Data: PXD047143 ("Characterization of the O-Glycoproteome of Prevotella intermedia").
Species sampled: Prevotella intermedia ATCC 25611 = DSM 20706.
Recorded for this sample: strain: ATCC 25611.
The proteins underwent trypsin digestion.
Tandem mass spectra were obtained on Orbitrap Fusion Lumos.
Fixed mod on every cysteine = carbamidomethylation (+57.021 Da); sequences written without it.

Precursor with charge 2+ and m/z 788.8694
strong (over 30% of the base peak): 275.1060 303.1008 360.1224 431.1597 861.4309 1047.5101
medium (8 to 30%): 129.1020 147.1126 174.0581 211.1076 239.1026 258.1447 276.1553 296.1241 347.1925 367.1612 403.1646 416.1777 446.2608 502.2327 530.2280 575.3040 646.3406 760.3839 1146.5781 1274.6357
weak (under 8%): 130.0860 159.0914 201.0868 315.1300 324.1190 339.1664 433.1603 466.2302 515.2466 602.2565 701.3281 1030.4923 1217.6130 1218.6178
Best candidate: (+26)-M(ox)EGAVWTNAEVAEK
ID confidence: 0.90
PTMs: an acetaldehyde adduct on the N-terminus and oxidation on M1; Precursor mass error: +0.2 ppm; Matched intensity: 93%; Bonds covered: 13 of 13; Neutral mass: 1575.724 Da; Stretches of unproven order: none
Interpreted peaks:
- y1, 147.1126
- y2, 276.1553
- y3, 347.1925
- y4, 446.2608
- y5, 575.3040
- y6, 646.3406
- y7, 760.3839
- y8, 861.4309
- y9, 1047.5101
- y10, 1146.5781
- y11, 1217.6130
- y12, 1274.6357
- b1, 174.0581
- b2, 303.1008
- b3, 360.1224
- b4, 431.1597
- b5, 530.2280
- y1-H2O, 129.1020
- y1-NH3, 130.0860
- y2-H2O, 258.1447
- y9-NH3, 1030.4923
- b2-CH4SO, 239.1026
- b3-CH4SO, 296.1241
- b4-CH4SO, 367.1612
- b5-CH4SO, 466.2302
- a2, 275.1060
- a4, 403.1646
- a5, 502.2327
- internal-AE, 201.0868
- internal-NAE, 315.1300
- internal-TNAE, 416.1777
- immonium W, 159.0914
- y11 M+1, 1218.6178